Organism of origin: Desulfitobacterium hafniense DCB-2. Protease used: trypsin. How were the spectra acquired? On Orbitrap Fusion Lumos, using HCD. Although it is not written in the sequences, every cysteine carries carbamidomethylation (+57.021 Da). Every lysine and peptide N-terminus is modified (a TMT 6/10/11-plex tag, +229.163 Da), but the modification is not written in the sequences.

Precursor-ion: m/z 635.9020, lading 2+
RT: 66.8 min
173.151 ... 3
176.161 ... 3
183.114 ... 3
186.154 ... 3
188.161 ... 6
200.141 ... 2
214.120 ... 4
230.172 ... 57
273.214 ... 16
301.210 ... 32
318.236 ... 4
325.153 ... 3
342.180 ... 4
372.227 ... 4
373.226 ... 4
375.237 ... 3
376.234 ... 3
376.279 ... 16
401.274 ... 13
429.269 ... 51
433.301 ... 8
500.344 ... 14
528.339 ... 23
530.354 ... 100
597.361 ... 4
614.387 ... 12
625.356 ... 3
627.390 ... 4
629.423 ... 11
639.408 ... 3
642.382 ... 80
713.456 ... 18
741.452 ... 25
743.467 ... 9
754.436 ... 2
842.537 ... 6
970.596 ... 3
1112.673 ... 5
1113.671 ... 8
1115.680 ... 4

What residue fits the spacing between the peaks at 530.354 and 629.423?
The gap is 99.069, which matches valine (V), residue mass 99.068.

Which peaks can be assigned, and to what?
376.279 -> y1 | 433.301 -> y2 | 530.354 -> y3 | 629.423 -> y4 | 743.467 -> y5 | 842.537 -> y6 | 970.596 -> y7 | 301.210 -> b1 | 429.269 -> b2 | 528.339 -> b3 | 642.382 -> b4 | 741.452 -> b5 | 625.356 -> b4-NH3 | 273.214 -> a1 | 401.274 -> a2 | 500.344 -> a3 | 614.387 -> a4 | 713.456 -> a5 | 627.390 -> precursor-NH3++ | 214.120 -> int(VN) | 342.180 -> int(QVN) | 230.172 -> intact tag

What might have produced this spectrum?
AQVNVPGK
Confidence: 0.99

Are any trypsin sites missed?
The peptide contains none.

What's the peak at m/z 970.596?
Ion y7 is the peak at m/z 970.596: the last 7 residues (QVNVPGK), charge 1+.

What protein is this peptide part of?
Radical SAM domain protein (Dhaf_4182, B8FTU8), residues 325 to 332.